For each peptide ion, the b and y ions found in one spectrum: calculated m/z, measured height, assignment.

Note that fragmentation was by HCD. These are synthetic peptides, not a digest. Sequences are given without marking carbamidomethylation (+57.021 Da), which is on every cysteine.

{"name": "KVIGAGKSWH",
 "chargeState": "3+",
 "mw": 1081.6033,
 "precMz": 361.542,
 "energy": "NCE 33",
 "data": [[156.077,999,"y1"],[228.171,41,"b2"],[279.145,27,"y4^2+"],[307.656,110,"y5^2+"],[342.156,205,"y2"],[343.174,110,"y6^2+"],[371.685,328,"y7^2+"],[398.276,55,"b4"],[428.227,123,"y8^2+"],[429.188,356,"y3"],[477.761,14,"y9^2+"],[557.283,68,"y4"],[614.305,192,"y5"],[685.342,96,"y6"],[741.462,14,"b8"],[742.363,561,"y7"],[855.447,41,"y8"]]}

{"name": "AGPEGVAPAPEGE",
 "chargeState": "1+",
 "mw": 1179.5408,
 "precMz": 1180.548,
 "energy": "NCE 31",
 "data": [[355.161,30,"b4"],[412.183,30,"b5"],[431.177,999,"y4"],[502.214,90,"y5"],[511.251,210,"b6"],[582.288,210,"b7"],[599.267,879,"y6"],[670.304,420,"y7"],[679.341,90,"b8"],[750.378,190,"b9"],[826.394,30,"y9"],[976.473,40,"b11"],[1052.490,50,"y11"]]}

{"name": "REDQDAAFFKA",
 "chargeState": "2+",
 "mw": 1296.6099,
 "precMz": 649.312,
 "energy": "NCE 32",
 "data": [[218.150,380,"y2"],[322.635,30,"b5^2+"],[358.154,70,"b6^2+"],[365.218,160,"y3"],[393.672,40,"b7^2+"],[401.178,200,"b3"],[512.287,60,"y4"],[529.237,50,"b4"],[644.263,380,"b5"],[654.361,50,"y6"],[715.301,210,"b6"],[786.338,829,"b7"],[897.446,30,"y8"],[933.406,999,"b8"],[1080.474,619,"b9"]]}

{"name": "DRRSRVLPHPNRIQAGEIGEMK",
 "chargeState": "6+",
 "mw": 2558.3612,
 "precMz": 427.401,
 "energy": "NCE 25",
 "data": [[147.113,197,"y1"],[232.612,106,"y4^2+"],[278.153,515,"y2"],[289.154,61,"y5^2+"],[327.530,76,"b8^3+"],[373.216,348,"b9^3+"],[407.196,121,"y3"],[428.236,30,"b3"],[464.217,999,"y4"],[481.586,409,"y13^3+"],[490.791,61,"b8^2+"],[559.320,197,"b9^2+"],[577.301,106,"y5"],[618.682,91,"b16^3+"],[661.696,394,"b17^3+"],[673.348,30,"y12^2+"],[721.875,61,"y13^2+"]]}

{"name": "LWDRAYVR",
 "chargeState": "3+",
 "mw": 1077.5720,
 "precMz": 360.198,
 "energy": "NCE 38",
 "data": [[175.119,999,"y1"],[274.187,120,"y2"],[332.698,539,"y5^2+"],[390.212,360,"y6^2+"],[403.203,20,"b6^2+"],[437.251,190,"y3"],[483.251,599,"y7^2+"],[508.288,509,"y4"]]}

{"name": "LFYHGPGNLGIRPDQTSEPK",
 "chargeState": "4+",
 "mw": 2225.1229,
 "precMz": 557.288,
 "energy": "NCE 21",
 "data": [[244.166,114,"y2"],[261.160,114,"b2"],[443.714,114,"b8^2+"],[447.577,57,"y12^3+"],[500.256,143,"b9^2+"],[529.267,86,"y9^2+"],[555.955,86,"b15^3+"],[561.288,57,"y5"],[585.809,114,"y10^2+"],[601.643,29,"y17^3+"],[614.320,999,"y11^2+"],[655.997,742,"y18^3+"],[670.862,171,"y12^2+"],[705.020,457,"y19^3+"],[727.884,29,"y13^2+"],[833.428,86,"b15^2+"],[886.421,171,"b8"]]}

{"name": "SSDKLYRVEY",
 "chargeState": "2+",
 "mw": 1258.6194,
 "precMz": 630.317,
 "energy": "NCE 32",
 "data": [[175.071,120,"b2"],[182.081,140,"y1"],[290.098,50,"b3"],[311.124,20,"y2"],[418.193,80,"b4"],[425.725,140,"b7^2+"],[475.259,50,"b8^2+"],[485.771,210,"y7^2+"],[531.277,230,"b5"],[539.780,240,"b9^2+"],[543.285,130,"y8^2+"],[566.293,260,"y4"],[586.801,140,"y9^2+"],[694.341,30,"b6"],[729.357,929,"y5"],[842.441,999,"y6"],[850.442,60,"b7"],[949.510,30,"b8"],[970.536,190,"y7"],[1078.553,40,"b9"],[1085.563,130,"y8"]]}

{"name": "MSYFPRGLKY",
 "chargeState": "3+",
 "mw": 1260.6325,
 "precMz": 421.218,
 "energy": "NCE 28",
 "data": [[182.081,210,"y1"],[219.080,110,"b2"],[310.176,100,"y2"],[367.221,190,"y6^2+"],[440.756,460,"y7^2+"],[480.282,10,"y4"],[522.287,350,"y8^2+"],[565.803,999,"y9^2+"],[636.383,30,"y5"],[733.436,839,"y6"],[880.504,400,"y7"]]}